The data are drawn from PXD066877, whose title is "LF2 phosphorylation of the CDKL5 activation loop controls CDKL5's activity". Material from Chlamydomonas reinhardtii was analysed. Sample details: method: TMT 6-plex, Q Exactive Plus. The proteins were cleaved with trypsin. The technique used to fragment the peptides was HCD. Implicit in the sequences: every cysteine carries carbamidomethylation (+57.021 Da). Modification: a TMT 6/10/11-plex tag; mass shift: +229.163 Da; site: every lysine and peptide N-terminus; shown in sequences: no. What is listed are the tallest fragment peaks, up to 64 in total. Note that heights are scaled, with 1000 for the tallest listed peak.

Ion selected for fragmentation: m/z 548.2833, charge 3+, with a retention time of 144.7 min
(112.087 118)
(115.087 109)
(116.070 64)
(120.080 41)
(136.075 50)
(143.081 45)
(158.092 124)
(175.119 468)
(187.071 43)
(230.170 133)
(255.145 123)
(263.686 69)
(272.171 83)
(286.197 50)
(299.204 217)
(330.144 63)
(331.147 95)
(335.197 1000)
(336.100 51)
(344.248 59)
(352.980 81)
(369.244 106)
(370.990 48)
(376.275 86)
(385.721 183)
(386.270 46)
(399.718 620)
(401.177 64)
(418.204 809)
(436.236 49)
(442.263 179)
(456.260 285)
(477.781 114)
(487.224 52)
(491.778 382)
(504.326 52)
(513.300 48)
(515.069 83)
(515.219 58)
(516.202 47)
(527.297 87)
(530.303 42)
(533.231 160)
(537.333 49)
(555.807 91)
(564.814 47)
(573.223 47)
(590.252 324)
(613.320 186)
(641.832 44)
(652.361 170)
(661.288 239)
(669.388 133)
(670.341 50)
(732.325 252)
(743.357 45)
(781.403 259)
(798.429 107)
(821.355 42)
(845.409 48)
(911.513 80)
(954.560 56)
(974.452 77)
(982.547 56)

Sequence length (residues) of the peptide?
Residues: 14.

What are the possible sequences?
RPADELAAGDGGER - 99%

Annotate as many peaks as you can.
112.087 immonium R-NH3, 115.087 AA-CO internal, 143.081 AA internal, 158.092 y1-NH3, 175.119 y1, 187.071 AD internal, 230.170 whole tag, 331.147 y7^2, 335.197 b4^2, 386.270 b1, 399.718 b5^2, 401.177 y4-NH3, 418.204 y4, 456.260 b6^2, 491.778 b7^2, 515.219 y5-H2O, 516.202 y5-NH3, 527.297 b8^2, 533.231 y5, 537.333 b3-NH3, 555.807 b9^2, 573.223 y6-NH3, 590.252 y6, 613.320 b10^2, 641.832 b11^2, 652.361 b4-NH3, 661.288 y7, 669.388 b4, 670.341 b12^2, 732.325 y8, 781.403 b5-NH3, 798.429 b5, 845.409 y9, 911.513 b6, 954.560 a7, 974.452 y10, 982.547 b7

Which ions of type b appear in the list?
b1, b4, b5, b6, b7, b8, b9, b10, b11 and b12.

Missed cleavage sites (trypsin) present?
No missed sites.

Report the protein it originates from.
Dynein axonemal heavy chain 7 (CHLRE_02g141606v5, A0A2K3E486), residues 203 to 216; number of other genes with the same peptide: 1.